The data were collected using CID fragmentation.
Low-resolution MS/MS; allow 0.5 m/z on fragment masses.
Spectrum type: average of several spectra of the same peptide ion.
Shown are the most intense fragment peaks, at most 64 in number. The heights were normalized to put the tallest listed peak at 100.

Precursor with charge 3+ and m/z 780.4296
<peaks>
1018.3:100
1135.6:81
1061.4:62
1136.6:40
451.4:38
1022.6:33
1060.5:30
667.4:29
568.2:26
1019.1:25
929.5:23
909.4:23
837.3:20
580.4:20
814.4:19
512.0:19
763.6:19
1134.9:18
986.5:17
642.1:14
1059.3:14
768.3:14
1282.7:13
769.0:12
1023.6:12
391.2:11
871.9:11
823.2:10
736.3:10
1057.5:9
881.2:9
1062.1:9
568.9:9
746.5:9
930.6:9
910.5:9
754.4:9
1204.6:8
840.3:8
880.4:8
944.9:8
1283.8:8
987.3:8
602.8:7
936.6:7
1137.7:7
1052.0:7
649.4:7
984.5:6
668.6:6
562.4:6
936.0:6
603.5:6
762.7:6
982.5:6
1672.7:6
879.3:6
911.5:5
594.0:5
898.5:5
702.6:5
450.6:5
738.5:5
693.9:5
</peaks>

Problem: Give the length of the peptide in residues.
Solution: The peptide has 14 residues.

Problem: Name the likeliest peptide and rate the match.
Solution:
- [+304.2054]-IQEAYLIFQDFSEK[+304.2054]	secure

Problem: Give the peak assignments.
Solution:
y1: 451.4
b6(2+): 512.0
y2-H2O: 562.4
b7(2+): 568.2
y2: 580.4
y7-H2O(2+): 594.0
y7(2+): 602.8
b8(2+): 642.1
y3-H2O: 649.4
y3: 667.4
y3 M+1: 668.6
b4: 746.5
b10-H2O(2+): 754.4
b10(2+): 763.6
y4: 814.4
b11(2+): 837.3
b12(2+): 880.4
b5: 909.4
b5 M+1: 910.5
y5: 929.5
y5 M+1: 930.6
b13-H2O(2+): 936.0
b13(2+): 944.9
b6: 1022.6
b6 M+1: 1023.6
y6: 1057.5
b7: 1135.6
b7 M+1: 1136.6
y7: 1204.6
b8: 1282.7
b8 M+1: 1283.8

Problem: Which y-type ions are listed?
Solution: y1, y2, y3, y4, y5, y6 and y7.

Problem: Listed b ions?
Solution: b4, b5, b6, b7, b8, b10, b11, b12 and b13.

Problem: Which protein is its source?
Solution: Coatomer subunit epsilon-1 (At1g30630, Q9SA78), residues 188 to 201.

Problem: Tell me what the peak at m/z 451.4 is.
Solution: The peak at m/z 451.4 is assigned to y1, which represents the last residue (K), charge 1+.